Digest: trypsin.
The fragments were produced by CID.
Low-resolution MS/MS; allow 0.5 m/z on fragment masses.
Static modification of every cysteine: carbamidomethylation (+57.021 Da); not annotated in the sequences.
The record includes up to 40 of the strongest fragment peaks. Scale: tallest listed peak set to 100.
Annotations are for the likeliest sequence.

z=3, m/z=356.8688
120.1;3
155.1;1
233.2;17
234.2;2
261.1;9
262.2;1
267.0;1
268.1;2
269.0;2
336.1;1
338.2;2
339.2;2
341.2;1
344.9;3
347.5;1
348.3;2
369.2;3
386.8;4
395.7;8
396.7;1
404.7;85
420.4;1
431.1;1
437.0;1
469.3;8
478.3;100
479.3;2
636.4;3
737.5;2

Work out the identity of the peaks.
- y(5), 636.4
- y(6), 737.5
- y(6)^2, 369.2
- y(7)^2, 404.7
- y(8)^2, 478.3
- b(2), 261.1
- y(7)-H2O^2, 395.7
- y(8)-H2O^2, 469.3
- a(2), 233.2
- F immonium, 120.1

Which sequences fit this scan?
IFATTDK(+8.01)EK(+8.01)
Confidence: 99%
Next best: none close

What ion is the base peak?
Ion y(8)^2 is the peak at m/z 478.3: the last 8 residues (FATTDKEK), charge 2+.

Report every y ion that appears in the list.
y5, y6, y7 and y8.